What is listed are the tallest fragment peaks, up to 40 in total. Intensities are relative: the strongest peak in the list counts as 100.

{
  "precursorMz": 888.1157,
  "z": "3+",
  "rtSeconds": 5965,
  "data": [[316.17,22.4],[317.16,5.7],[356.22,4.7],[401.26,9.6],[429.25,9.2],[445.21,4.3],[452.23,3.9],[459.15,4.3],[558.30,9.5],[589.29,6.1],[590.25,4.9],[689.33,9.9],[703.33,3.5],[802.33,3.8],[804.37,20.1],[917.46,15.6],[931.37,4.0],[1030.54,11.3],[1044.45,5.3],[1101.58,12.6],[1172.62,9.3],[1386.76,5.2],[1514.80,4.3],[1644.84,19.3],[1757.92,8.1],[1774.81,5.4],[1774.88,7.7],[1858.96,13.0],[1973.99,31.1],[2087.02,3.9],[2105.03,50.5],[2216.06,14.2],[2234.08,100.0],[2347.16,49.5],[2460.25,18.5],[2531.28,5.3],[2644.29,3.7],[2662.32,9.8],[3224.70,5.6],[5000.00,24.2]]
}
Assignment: MALIEMDTIEETIAALINTHNYR - 0.98
Modified residues: none
Formula: C115H188N30O38S2
Calculated mass: 2661.3142 Da
Matched intensity: 81%
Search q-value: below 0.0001
Measured neutral mass: 2661.325 Da
Residues whose order the peaks leave open: D7-T8, T12-I13, N18-T19, N21-R23
Fragment assignments:
b3 316.17
internal LIE 356.22
a4 401.26
b4 429.25
y3 452.23
b5 558.30
y4 589.29
b6 689.33
y7 917.46
y8 1030.54
y9 1101.58
y10 1172.62
y12 1386.76
y14 1644.84
y15 1757.92
b17 1858.96
y17 1973.99
y18-H2O 2087.02
y18 2105.03
y19-H2O 2216.06
y19 2234.08
y20 2347.16
y21 2460.25
y22 2531.28
precursor 2662.32

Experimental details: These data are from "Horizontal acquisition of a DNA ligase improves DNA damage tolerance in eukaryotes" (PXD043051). Origin (species): Adineta vaga. Protease used: trypsin. Measured on timsTOF Pro.